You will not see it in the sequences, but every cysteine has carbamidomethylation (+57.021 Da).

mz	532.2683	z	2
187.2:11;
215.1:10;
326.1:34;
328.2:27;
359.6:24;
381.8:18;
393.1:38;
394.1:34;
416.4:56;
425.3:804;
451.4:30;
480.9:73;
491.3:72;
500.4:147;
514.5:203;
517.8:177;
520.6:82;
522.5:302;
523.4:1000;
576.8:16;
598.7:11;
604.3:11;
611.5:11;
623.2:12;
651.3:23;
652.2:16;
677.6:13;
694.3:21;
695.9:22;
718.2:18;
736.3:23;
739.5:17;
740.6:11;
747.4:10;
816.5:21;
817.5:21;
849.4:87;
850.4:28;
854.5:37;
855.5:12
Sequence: LTPTHGEM[+15.9949]R[+6.0201]
Certainty: 0.95
Lower-ranked matches: none in contention
PTMs: oxidation on M8 and a heavy SILAC label on R9
Formula: C37[13C]6H72N14O15S
Calculated monoisotopic mass: 1062.5224 Da
Explained intensity: 57%
Bond coverage: 3 of 8
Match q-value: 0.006
Organism: Homo sapiens
Observed mass: 1062.522 Da
Stretches of unproven order: L1-T2, P3-T4, H5-E7, M8-R9
Peaks accounted for:
187.2:11 ?;
215.1:10 ?;
326.1:34 y5++;
328.2:27 y2;
359.6:24 ?;
381.8:18 ?;
393.1:38 ?;
394.1:34 ?;
416.4:56 ?;
425.3:804 y7++;
451.4:30 ?;
480.9:73 ?;
491.3:72 ?;
500.4:147 ?;
514.5:203 ?;
517.8:177 ?;
520.6:82 ?;
522.5:302 ?;
523.4:1000 p-H2O++;
576.8:16 ?;
598.7:11 ?;
604.3:11 ?;
611.5:11 ?;
623.2:12 ?;
651.3:23 y5;
652.2:16 ?;
677.6:13 ?;
694.3:21 ?;
695.9:22 ?;
718.2:18 ?;
736.3:23 b7;
739.5:17 ?;
740.6:11 ?;
747.4:10 ?;
816.5:21 ?;
817.5:21 ?;
849.4:87 y7;
850.4:28 y7 isotope;
854.5:37 ?;
855.5:12 ?

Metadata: Taxonomy: Homo sapiens. Sample details: strain: Flp-In T-REx 293; material: cells; time: 3 h induction. Protease for the digest: trypsin. Measured on LTQ Orbitrap Elite. Fragments were measured at unit resolution, so match them within 0.5 m/z.